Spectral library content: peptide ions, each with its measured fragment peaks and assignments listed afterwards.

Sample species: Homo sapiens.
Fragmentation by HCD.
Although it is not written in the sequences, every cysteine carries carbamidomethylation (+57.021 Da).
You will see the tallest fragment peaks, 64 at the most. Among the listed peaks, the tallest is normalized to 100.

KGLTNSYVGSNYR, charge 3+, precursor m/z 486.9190
110.07 3
119.05 3
120.08 7
126.06 7
129.10 7
136.08 57 Imm-Y
147.11 2
154.05 9
156.08 2
158.09 2 y1-NH3
171.08 7
173.13 2
175.12 14 y1
177.10 2
189.09 29
197.13 2
213.99 7
217.08 18
232.00 2
235.14 1
244.17 1
253.13 4
255.02 11
256.10 1
257.00 3
274.10 7
300.68 1
321.16 4 y2-NH3
338.18 6 y2
359.70 2
435.73 6
439.23 12
452.23 6 y3
455.97 13
465.96 5
479.97 2
489.24 3
497.00 20
497.27 5 b5-NH3
507.97 1
514.30 4 b5
539.26 9 y4
554.26 15
566.30 4
578.27 6 y5-H2O
579.26 3 y5-NH3
583.32 14 b6-H2O
584.31 7
585.32 2
596.28 100 y5
601.33 34 b6
677.34 3 y6-H2O
695.35 36 y6
701.33 9
702.34 2
729.37 2
736.40 2 a7
746.38 5 b7-H2O
747.37 6 b7-NH3
758.35 75
764.40 27 b7
773.42 6
858.42 3 y7
869.38 3
Match confidence: very high, 99%

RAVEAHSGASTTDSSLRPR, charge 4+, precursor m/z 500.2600
110.07 89 Imm-H
129.10 3
145.06 3 SG internal
175.12 15 y1
209.10 3 AH internal
216.10 4 SGA internal
272.17 23 y2
299.22 3 a3
318.68 37
327.21 3 b3
332.68 32 b6 2+
353.19 4
358.21 72 y6 2+
362.20 5
367.19 3 b7-H2O 2+
376.19 17 b7 2+
381.71 3
395.70 3 b8-H2O 2+
404.71 5 b8 2+
411.24 5 y3-NH3
428.26 11 a4
440.23 14 b9 2+
450.71 3
456.20 4
456.26 52 b4
466.25 3 y8 2+
479.75 3
482.28 3
483.74 5 b10 2+
485.24 5
491.25 5 y14 3+
491.50 3
495.76 60 precursor-H2O 4+
496.01 39 precursor-NH3 4+
508.92 3
509.25 4
516.77 14 y9 2+
524.33 6 y4-NH3
527.29 98 b5
551.78 3 y10-NH3 2+
560.29 22 y10 2+
564.48 3
566.78 3
595.81 18 y11 2+
611.36 3 y5-NH3
615.31 5 y12-H2O 2+
624.32 54 y12 2+
633.80 5
637.35 3
642.30 5 b13 2+
642.81 3
658.83 14 y13-H2O 2+
664.35 5 b6
667.84 100 y13 2+
698.40 5 y6-NH3
710.04 4
715.42 5 y6
813.42 5 y7-NH3
914.47 9 y8-NH3
1274.45 3
1318.06 3
1745.26 3
1781.71 4
1945.55 3
Match confidence: very high, 99%

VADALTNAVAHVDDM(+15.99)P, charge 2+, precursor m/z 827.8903
116.07 27 y1
143.12 21 a2
171.11 33 b2
187.07 9 AD internal
258.11 26 ADA internal
263.11 10 y2
286.14 100 b3
300.16 11 DAL internal
329.18 22 a4
343.20 8
357.18 73 b4
371.19 18 ADAL internal
378.10 5 DDM(+15.99) internal
399.23 11
401.21 9
440.22 7
442.27 19 a5
470.26 19 b5
472.24 9
538.22 7
571.31 8 b6
575.10 5
592.23 6 y5
634.11 5
664.67 5
676.35 5
685.28 8
693.38 12
696.85 10 b14 2+
729.28 19 y6
736.34 10
745.76 5
746.37 5
756.41 11
769.98 5
786.90 9
795.91 13
800.35 17
818.91 7
822.38 8
835.41 7
899.39 18 y8
906.45 8
923.46 12
969.45 10
970.43 20 y9
1020.51 11
1036.54 9
1070.46 29
1084.51 43
1121.52 27 y11-CH4SO
1185.52 81 y11
1186.56 11
1234.64 6
1277.69 7
1298.61 28 y12
1369.64 18 y13
1372.53 5
1384.93 5
1392.75 11
1416.93 5
1484.73 11
1539.81 9
1555.79 12
Match confidence: very high, 99%